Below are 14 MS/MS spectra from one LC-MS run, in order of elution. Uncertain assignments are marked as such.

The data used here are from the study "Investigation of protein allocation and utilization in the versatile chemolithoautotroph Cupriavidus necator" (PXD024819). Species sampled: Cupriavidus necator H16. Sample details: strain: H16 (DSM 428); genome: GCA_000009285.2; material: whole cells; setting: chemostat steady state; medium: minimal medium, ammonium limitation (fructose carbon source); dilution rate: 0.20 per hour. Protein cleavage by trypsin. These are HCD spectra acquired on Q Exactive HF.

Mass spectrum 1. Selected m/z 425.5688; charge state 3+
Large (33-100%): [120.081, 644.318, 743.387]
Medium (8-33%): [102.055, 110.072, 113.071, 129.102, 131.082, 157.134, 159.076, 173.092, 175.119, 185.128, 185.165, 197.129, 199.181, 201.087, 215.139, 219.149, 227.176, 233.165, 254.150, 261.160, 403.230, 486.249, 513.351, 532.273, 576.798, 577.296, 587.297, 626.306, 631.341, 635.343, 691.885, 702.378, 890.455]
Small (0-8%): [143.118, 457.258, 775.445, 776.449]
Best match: ASADLLAVEANAK selected as M+2, probable, 85%
Modifications: none
Bond coverage: 5 of 12
Neutral mass: 1273.685 Da (M+2 peak)
Residues whose order the peaks leave open: A1-S2, A3-L6, A10-K13
Identified fragments: 131.08 -> a2, 159.08 -> b2, 532.27 -> y5, 102.06 -> immonium E, 631.34 -> y6, 702.38 -> y7, 403.23 -> y4, 129.10 -> y1-H2O

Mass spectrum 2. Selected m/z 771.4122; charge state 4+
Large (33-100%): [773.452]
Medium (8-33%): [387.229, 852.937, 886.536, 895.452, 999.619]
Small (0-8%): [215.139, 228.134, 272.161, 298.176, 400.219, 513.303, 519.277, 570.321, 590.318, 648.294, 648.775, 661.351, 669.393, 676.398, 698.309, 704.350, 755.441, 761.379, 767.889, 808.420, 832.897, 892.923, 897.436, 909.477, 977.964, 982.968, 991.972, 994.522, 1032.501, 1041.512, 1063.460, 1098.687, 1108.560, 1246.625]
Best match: NSLDVGPKITTIAAAAGTGSFNVSFAAGDVTK selected as M+2, possible, 55%
Neutral mass: 3081.620 Da (M+2 peak)
Identified fragments: 895.45 -> y9, 661.35 -> y7, 808.42 -> y8, 590.32 -> y6, 1108.56 -> y11, 994.52 -> y10, 519.28 -> y5

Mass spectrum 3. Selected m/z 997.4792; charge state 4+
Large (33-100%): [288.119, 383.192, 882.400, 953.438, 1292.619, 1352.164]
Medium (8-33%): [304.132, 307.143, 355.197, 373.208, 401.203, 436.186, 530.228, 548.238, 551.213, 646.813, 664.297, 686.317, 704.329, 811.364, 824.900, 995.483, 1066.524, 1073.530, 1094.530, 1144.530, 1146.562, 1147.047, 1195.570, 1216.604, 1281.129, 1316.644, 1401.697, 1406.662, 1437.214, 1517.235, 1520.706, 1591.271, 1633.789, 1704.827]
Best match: ADTIM(ox)GVTFC(cam)AVAAEHPLATHAALNNPELAAFIDEC(cam)K selected as M+2, confident, 99%
Modifications: oxidation on M5, carbamidomethylation on C10 and carbamidomethylation on C36
Bond coverage: 25 of 36
Neutral mass: 3985.888 Da (M+2 peak)
Residues whose order the peaks leave open: A1-T3, G6-V7, T8-F9, H16-A22, C36-K37
Identified fragments: 1292.62 -> y11, 288.12 -> b3, 953.44 -> y8, 882.40 -> y7, 383.19 -> b4-H2O, 1352.16 -> y25++, 1520.71 -> y13, 811.36 -> y6, 1066.52 -> y9, 304.13 -> internal M(ox)GV, 1195.57 -> y10, 1406.66 -> y12, 551.21 -> y4, 401.20 -> b4, 1316.64 -> y24++, 1094.53 -> y30+++, 307.14 -> y2, 1146.56 -> y32+++, 548.24 -> b5, 664.30 -> y5, 1633.79 -> y14, 1401.70 -> y26++, 530.23 -> b5-H2O, 646.81 -> y11++, 1517.24 -> y28++, 373.21 -> a4, 704.33 -> b7, 1437.21 -> y27++, 436.19 -> y3, 1216.60 -> y22++, 1704.83 -> y15, 686.32 -> b7-H2O, 1281.13 -> y23++

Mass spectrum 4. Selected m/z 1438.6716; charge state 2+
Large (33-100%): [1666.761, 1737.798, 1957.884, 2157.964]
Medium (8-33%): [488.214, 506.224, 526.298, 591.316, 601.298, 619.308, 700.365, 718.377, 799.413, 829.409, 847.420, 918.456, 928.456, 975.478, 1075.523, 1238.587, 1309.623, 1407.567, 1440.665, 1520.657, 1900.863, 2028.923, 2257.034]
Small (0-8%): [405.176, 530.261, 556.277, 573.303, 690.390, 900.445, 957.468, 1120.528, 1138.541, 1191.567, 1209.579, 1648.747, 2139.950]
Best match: AGFETLVEAGYAPEMAYFEC(cam)LHELK selected as M+1, confident, 99%
Modifications: carbamidomethylation on C20
Bond coverage: 16 of 24
Neutral mass: 2875.329 Da (M+1 peak)
Residues whose order the peaks leave open: A1-E4, P13-E14, C20-L21, H22-K25
Identified fragments: 1666.76 -> y13, 1957.88 -> y16, 1737.80 -> y14, 2157.96 -> y18, 2028.92 -> y17, 601.30 -> b6-H2O, 619.31 -> b6, 1900.86 -> y15, 718.38 -> b7, 2257.03 -> y19, 488.21 -> b5-H2O, 975.48 -> b10, 1075.52 -> y8, 847.42 -> b8, 799.41 -> y6, 1238.59 -> y9, 700.37 -> b7-H2O, 506.22 -> b5, 918.46 -> b9, 526.30 -> y4, 1309.62 -> y10, 1440.67 -> y11, 928.46 -> y7, 829.41 -> b8-H2O, 591.32 -> a6, 1138.54 -> b11, 405.18 -> b4, 2139.95 -> y18-H2O, 1209.58 -> b12, 900.45 -> b9-H2O, 957.47 -> b10-H2O, 1120.53 -> b11-H2O, 1191.57 -> b12-H2O, 1648.75 -> y13-H2O

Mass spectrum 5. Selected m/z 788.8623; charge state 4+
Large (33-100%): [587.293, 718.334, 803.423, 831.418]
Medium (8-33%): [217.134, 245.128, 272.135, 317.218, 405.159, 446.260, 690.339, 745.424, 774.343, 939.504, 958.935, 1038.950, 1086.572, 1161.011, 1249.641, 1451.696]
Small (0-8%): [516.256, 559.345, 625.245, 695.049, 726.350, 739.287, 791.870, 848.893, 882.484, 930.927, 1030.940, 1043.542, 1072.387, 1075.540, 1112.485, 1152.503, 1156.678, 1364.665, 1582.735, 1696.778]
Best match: RDPFAMLPFC(cam)GYNMSDYFGHWLELGK selected as M+1, confident, 99%
Modifications: carbamidomethylation on C10
Bond coverage: 20 of 25
Neutral mass: 3151.420 Da (M+1 peak)
Residues whose order the peaks leave open: R1-D2, P3-F4, G11-Y12, L24-K26
Identified fragments: 718.33 -> b6, 831.42 -> b7, 587.29 -> b5, 803.42 -> a7, 1161.01 -> y19++, 217.13 -> internal PF-CO, 1038.95 -> y17++, 690.34 -> a6, 774.34 -> y19+++, 317.22 -> y3, 939.50 -> y8, 245.13 -> internal PF, 958.94 -> y16++, 1451.70 -> y12, 745.42 -> y6, 405.16 -> internal PFC(cam), 1086.57 -> y9, 446.26 -> y4, 272.14 -> b2, 1249.64 -> y10, 1112.49 -> y18++, 559.35 -> y5, 1075.54 -> b9, 1364.67 -> y11, 1696.78 -> y14, 726.35 -> y12++, 1582.74 -> y13, 848.89 -> y14++, 791.87 -> y13++, 882.48 -> y7, 516.26 -> b4, 739.29 -> internal PFC(cam)GYN, 625.25 -> internal PFC(cam)GY, 1152.50 -> y19-NH3++

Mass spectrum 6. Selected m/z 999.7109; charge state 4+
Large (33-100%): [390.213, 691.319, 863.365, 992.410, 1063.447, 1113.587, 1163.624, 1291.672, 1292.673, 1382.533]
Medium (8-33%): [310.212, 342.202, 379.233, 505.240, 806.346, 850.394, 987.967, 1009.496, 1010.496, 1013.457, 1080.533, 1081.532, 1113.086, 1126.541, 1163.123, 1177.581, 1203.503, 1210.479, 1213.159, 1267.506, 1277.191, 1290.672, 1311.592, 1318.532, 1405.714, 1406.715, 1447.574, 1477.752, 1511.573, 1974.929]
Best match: LSSTQFADYLANLC(cam)DKFPIVSIEDGM(ox)AEGDWDGWK selected as M+1, probable, 90%
Modifications: carbamidomethylation on C14 and oxidation on M26
Bond coverage: 15 of 34
Neutral mass: 3994.814 Da (M+1 peak)
Residues whose order the peaks leave open: L1-D8, A11-F17, P18-I22, G33-K35
Identified fragments: 863.37 -> y7, 1063.45 -> y9, 992.41 -> y8, 1382.53 -> y12, 691.32 -> y5, 390.21 -> y3, 1267.51 -> y11, 1511.57 -> y13, 505.24 -> y4, 1013.46 -> b9, 987.97 -> b17++, 850.39 -> b8, 1318.53 -> y12-CH4SO, 1126.54 -> b10, 310.21 -> internal PIV, 1974.93 -> b17, 1210.48 -> y10, 806.35 -> y6, 1447.57 -> y13-CH4SO, 1177.58 -> b21-NH3++, 1203.50 -> y11-CH4SO

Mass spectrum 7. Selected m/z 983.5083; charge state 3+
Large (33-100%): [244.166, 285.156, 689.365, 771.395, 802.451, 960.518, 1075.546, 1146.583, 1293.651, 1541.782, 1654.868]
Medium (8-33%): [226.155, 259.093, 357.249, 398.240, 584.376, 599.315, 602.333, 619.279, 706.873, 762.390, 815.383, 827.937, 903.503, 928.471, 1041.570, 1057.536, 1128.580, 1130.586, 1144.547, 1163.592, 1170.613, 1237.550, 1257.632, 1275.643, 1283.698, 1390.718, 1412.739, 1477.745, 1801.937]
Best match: GNLLTDLSAREIEELFADGTISGGMLPK selected as M+1, confident, 99%
Modifications: none
Bond coverage: 17 of 27
Neutral mass: 2947.503 Da (M+1 peak)
Residues whose order the peaks leave open: G1-L3, T5-R10, G23-M25, P27-K28
Identified fragments: 244.17 -> y2, 1146.58 -> y12, 1075.55 -> y11, 689.37 -> y7, 960.52 -> y10, 285.16 -> b3, 1293.65 -> y13, 771.40 -> b14++, 1541.78 -> b14, 1654.87 -> b15, 802.45 -> y8, 602.33 -> y6, 1275.64 -> y24++, 1283.70 -> b12, 357.25 -> y3, 1412.74 -> b13, 1128.58 -> y12-H2O, 1170.61 -> b11, 903.50 -> y9, 762.39 -> b14-H2O++, 398.24 -> b4, 226.16 -> y2-H2O, 1801.94 -> b16, 928.47 -> b17-NH3++, 1057.54 -> y11-H2O, 706.87 -> b13++, 827.94 -> b15++, 259.09 -> internal EE, 1041.57 -> b10

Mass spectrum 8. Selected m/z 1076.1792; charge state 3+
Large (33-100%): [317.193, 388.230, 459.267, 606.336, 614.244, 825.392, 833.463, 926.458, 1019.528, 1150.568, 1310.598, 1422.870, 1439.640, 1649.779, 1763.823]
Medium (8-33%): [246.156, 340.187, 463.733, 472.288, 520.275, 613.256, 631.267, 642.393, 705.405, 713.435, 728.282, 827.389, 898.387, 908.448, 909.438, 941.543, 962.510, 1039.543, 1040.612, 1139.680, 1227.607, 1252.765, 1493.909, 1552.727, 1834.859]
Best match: QTNADTPVVLMGYANPIEC(cam)MGEQVFAAAAR selected as M+2, confident, 99%
Modifications: carbamidomethylation on C19
Bond coverage: 21 of 29
Neutral mass: 3225.516 Da (M+2 peak)
Residues whose order the peaks leave open: Q1-T6, P7-V8, M11-G12, A29-R30
Identified fragments: 1019.53 -> y10, 1649.78 -> y15, 1439.64 -> y13, 1310.60 -> y12, 606.34 -> y6, 317.19 -> y3, 459.27 -> y5, 926.46 -> b9, 1150.57 -> y11, 825.39 -> y15++, 388.23 -> y4, 833.46 -> y8, 1763.82 -> y16, 614.24 -> b6-NH3, 246.16 -> y2, 1039.54 -> b10, 705.41 -> y7, 962.51 -> y9, 631.27 -> b6, 1227.61 -> b12, 909.44 -> b9-NH3, 827.39 -> b8, 340.19 -> internal PIE, 1552.73 -> y14, 908.45 -> b9-H2O, 613.26 -> b6-H2O, 1834.86 -> y17

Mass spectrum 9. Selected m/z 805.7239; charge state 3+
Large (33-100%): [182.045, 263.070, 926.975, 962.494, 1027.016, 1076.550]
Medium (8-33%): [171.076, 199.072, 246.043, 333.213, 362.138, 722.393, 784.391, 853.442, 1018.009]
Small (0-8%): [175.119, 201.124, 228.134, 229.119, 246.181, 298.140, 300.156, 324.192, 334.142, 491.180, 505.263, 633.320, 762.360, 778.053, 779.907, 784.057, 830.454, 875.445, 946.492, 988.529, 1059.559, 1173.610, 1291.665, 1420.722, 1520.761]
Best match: DM(ox)VEAFFDVIREALEQGDSVK selected as M+1, confident, 99%
Modifications: oxidation on M2
Bond coverage: 14 of 20
Neutral mass: 2414.150 Da (M+1 peak)
Residues whose order the peaks leave open: D1-M2, V9-E12, G17-D18, V20-K21
Identified fragments: 263.07 -> b2, 1027.02 -> y18++, 1076.55 -> y19++, 962.49 -> y17++, 926.98 -> y16++, 853.44 -> y15++, 362.14 -> b3, 333.21 -> y3, 784.39 -> precursor-CH4SO+++ isotope, 1018.01 -> y18-H2O++, 199.07 -> b2-CH4SO, 722.39 -> y13++, 505.26 -> y5, 779.91 -> y14++, 633.32 -> y6, 762.36 -> y7, 300.16 -> internal VEA, 491.18 -> b4, 229.12 -> internal VE, 875.45 -> y8, 298.14 -> b3-CH4SO, 784.06 -> precursor-CH4SO+++, 246.18 -> y2, 946.49 -> y9, 201.12 -> internal VE-CO, 334.14 -> a3

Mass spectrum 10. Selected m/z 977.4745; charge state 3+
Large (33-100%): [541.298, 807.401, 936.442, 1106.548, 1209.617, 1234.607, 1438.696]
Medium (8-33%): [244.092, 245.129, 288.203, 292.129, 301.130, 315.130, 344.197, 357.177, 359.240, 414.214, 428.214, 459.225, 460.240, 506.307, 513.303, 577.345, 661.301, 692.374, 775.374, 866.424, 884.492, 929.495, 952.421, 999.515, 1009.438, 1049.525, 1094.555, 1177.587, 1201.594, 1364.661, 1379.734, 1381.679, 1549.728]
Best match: AN(deam)QLLPFVDMAYQGFGAGLEDDAFAIR, probable, 90%
Modifications: deamidation on N2
Bond coverage: 20 of 26
Neutral mass: 2929.402 Da
Residues whose order the peaks leave open: A1-Q3, P6-V8, M10-A11, I26-R27
Identified fragments: 1106.55 -> y10, 936.44 -> y8, 1234.61 -> y12, 1438.70 -> y14, 541.30 -> b5, 807.40 -> y7, 577.35 -> y5, 1049.53 -> y9, 1201.59 -> b11, 1177.59 -> y11, 692.37 -> y6, 359.24 -> y3, 513.30 -> a5, 459.23 -> internal PFVD, 661.30 -> internal PFVDMA, 1381.68 -> y13, 315.13 -> b3, 428.21 -> b4, 1549.73 -> b14, 288.20 -> y2, 244.09 -> internal N(deam)Q, 357.18 -> internal N(deam)QL, 245.13 -> internal PF, 292.13 -> internal YQ, 884.49 -> b8, 775.37 -> y15-NH3++, 999.52 -> b9, 1364.66 -> b12, 506.31 -> y4, 344.20 -> internal PFV

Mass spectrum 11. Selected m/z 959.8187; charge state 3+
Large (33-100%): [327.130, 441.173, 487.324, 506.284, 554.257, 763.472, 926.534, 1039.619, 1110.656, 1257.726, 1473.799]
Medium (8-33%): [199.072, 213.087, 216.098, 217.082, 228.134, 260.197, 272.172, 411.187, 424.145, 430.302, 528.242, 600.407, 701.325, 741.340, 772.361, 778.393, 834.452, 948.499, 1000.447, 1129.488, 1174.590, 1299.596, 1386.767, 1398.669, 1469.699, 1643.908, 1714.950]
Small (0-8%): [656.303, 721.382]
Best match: (+26)-DGQNLFAGNGYAGLSEFALYYIGGIIK, probable, 90%
Modifications: an acetaldehyde adduct on the N-terminus
Bond coverage: 20 of 26
Neutral mass: 2876.434 Da
Residues whose order the peaks leave open: D1-G2, G8-G10, G13-L14, G24-I25, I26-K27
Identified fragments: 554.26 -> b5, 926.53 -> y8, 441.17 -> b4, 763.47 -> y7, 1039.62 -> y9, 487.32 -> y5, 1110.66 -> y10, 1473.80 -> y13, 1257.73 -> y11, 327.13 -> b3, 600.41 -> y6, 701.33 -> b6, 1000.45 -> b10, 430.30 -> y4, 260.20 -> y2, 1643.91 -> y15, 1386.77 -> y12, 772.36 -> b7, 228.13 -> internal NL, 424.15 -> b4-NH3, 1714.95 -> y16, 217.08 -> internal SE, 199.07 -> b2

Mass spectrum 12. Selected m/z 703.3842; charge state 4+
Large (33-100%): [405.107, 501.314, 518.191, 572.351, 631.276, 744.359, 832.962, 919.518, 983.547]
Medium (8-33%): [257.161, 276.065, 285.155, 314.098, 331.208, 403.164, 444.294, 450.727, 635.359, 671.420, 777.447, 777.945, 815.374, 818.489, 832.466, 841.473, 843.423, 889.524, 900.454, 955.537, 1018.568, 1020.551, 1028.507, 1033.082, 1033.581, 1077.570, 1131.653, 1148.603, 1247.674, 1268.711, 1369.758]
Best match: DC(cam)ELLIVGAGVQALTHLEAFVAGLGVR selected as M+2, confident, 99%
Modifications: carbamidomethylation on C2
Bond coverage: 22 of 26
Neutral mass: 2809.508 Da (M+2 peak)
Residues whose order the peaks leave open: D1-C2, A13-L14, G25-R27
Identified fragments: 572.35 -> y6, 501.31 -> y5, 631.28 -> b5, 744.36 -> b6, 518.19 -> b4, 983.55 -> y20++, 405.11 -> b3, 832.96 -> y16-NH3++, 919.52 -> y18++, 671.42 -> y7, 1018.57 -> y10, 841.47 -> y16++, 889.52 -> y9, 331.21 -> y3, 777.95 -> y15++ isotope, 1131.65 -> y11, 276.07 -> b2, 818.49 -> y8, 1033.58 -> y21++ isotope, 1268.71 -> y12, 1369.76 -> y13, 1033.08 -> y21++, 777.45 -> y15++, 285.16 -> internal GVQ, 832.47 -> y16-H2O++, 900.45 -> b8, 843.42 -> b7, 444.29 -> y4, 1028.51 -> b10, 403.16 -> internal C(cam)EL, 257.16 -> y2-NH3

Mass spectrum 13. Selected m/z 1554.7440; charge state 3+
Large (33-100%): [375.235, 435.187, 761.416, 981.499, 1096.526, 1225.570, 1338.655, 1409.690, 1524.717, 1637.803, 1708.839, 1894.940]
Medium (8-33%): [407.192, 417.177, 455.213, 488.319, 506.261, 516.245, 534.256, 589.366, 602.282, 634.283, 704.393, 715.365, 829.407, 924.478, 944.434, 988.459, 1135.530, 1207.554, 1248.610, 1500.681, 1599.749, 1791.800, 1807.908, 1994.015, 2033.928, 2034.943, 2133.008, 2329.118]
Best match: N(deam)LFPDDSTTLRDDFWWIGGNYEVLPALTLTLAYYYQNM(ox)K selected as M+1, unlikely, 15%; VSALC(cam)LGTM(ox)MFGDQTDEAEAARIVASARDHGVNFIDTADVYTK, unlikely, 5%; VSALC(cam)LGTM(ox)MFADQTDEAEAGRIVASARDHGVNFIDTADVYTK, unlikely, 5%; NLFPDDSTTLRDDFWWIGGN(deam)YEVLPALTLTLAYYYQNM(ox)K selected as M+1, unlikely, 5%
Neutral mass: 4661.210 Da (M+1 peak)
Identified fragments, assuming the first: 1708.84 -> y14, 1524.72 -> y12, 1637.80 -> y13

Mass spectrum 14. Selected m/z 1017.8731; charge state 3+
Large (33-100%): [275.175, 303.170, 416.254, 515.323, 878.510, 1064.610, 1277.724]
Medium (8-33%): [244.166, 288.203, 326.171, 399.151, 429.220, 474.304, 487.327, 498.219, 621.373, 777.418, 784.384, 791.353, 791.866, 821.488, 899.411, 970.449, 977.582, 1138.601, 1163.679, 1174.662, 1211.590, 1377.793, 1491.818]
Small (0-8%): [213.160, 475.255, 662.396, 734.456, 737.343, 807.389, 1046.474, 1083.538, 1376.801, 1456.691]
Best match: (+26)-YLLVFDPLDGSSNIDVNVSVGSIFSVLR, probable, 90%
Modifications: an acetaldehyde adduct on the N-terminus
Bond coverage: 17 of 27
Neutral mass: 3050.597 Da
Residues whose order the peaks leave open: Y1-L2, P7-I14, S25-V26, L27-R28
Identified fragments: 1064.61 -> y10, 416.25 -> b3, 878.51 -> y8, 303.17 -> b2, 515.32 -> b4, 1277.72 -> y12, 275.18 -> a2, 1491.82 -> y14, 777.42 -> b6, 977.58 -> y9, 1163.68 -> y11, 821.49 -> y7, 621.37 -> y5, 474.30 -> y4, 288.20 -> y2, 326.17 -> internal DPL, 1377.79 -> y13 isotope, 487.33 -> a4, 1376.80 -> y13, 734.46 -> y6, 662.40 -> b5, 475.26 -> internal LVFD, 213.16 -> internal LV